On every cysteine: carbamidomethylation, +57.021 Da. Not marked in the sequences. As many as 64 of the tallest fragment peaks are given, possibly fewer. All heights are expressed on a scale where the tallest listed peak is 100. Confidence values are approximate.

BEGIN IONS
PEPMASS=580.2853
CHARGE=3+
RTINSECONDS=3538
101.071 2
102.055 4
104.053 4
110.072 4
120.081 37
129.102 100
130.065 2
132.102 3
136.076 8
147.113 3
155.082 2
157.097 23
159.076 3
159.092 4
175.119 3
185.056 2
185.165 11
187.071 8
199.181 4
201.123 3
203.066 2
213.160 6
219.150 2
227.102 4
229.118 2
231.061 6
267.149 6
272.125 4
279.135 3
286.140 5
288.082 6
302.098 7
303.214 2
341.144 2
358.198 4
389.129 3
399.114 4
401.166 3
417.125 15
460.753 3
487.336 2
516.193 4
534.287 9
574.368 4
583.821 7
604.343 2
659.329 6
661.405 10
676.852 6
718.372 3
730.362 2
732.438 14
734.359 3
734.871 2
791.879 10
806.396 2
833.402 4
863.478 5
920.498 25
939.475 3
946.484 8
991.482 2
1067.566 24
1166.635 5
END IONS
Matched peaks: y1 +K (147.113), y2 +R (303.214), y4 +AL (487.336), y5 +S (574.368), y6 +S (661.405), y7 +A (732.438), y8 +M (863.478), y9 +G (920.498), y9 2+ (460.753), y10 +F (1067.566), y10 2+ (534.287), y11 +V (1166.635), y11 2+ (583.821), y13 2+ +GE (676.852), y15 2+ +DD (791.879), b2 +GV (157.097), b3 +D (272.125), a2 (129.102), internal AS (159.076), internal GE (187.071), internal EV-CO (201.123), internal DD-CO (203.066), internal EV (229.118), internal DD (231.061), internal GEV (286.140), internal DDG (288.082), internal DGE (302.098), internal DGEV (401.166), internal DDGE (417.125), imm(E) (102.055), imm(M) (104.053), imm(F) (120.081)
Best candidate: GVDDGEVFGMASSALRK [99%]
Molecular formula: C73H119N21O26S; Theoretical neutral mass: 1737.8356 Da; Error: -0.9 ppm; Share of listed intensity explained: 75%; Bonds covered: 13 of 16; From protein: FAS-associated factor 1 (FAF1, Q9UNN5); Protein positions: 303-319; Measured neutral mass: 1737.834 Da; Order taken from the database: G1-V2, G5-E6, A14-L15

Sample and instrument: Species sampled: Homo sapiens. Sample conditions: material: ejaculated spermatozoa. For these spectra the fragmentation method was HCD.